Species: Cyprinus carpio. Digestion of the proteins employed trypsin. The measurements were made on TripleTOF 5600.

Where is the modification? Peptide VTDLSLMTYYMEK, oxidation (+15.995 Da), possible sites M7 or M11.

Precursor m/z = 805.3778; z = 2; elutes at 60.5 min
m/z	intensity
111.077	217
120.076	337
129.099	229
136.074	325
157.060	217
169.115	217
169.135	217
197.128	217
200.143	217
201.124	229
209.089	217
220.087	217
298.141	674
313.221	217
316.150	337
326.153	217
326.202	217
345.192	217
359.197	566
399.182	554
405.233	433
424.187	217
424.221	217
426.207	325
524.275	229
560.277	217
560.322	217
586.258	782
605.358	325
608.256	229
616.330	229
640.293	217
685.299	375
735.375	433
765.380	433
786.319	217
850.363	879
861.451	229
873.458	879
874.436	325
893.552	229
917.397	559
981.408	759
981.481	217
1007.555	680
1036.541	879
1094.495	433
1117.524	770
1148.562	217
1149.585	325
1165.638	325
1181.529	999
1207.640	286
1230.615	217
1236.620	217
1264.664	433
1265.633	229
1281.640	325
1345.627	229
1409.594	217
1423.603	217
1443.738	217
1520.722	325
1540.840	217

The modification lies on M11, hence VTDLSLMTYYM[Oxidation]EK. y4 at 586.258, y6 at 850.363 and b8 at 861.451 can be explained by M11 but not by M7.

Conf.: confident
Annotation: 136.074 is immonium Y, 201.124 is b2, 298.141 is b3-18, 316.150 is b3, 359.197 is y3-64, 586.258 is y4, 850.363 is y6, 861.451 is b8, 981.408 is y7, 1094.495 is y8, 1117.524 is y9-64, 1181.529 is y9, 1230.615 is y10-64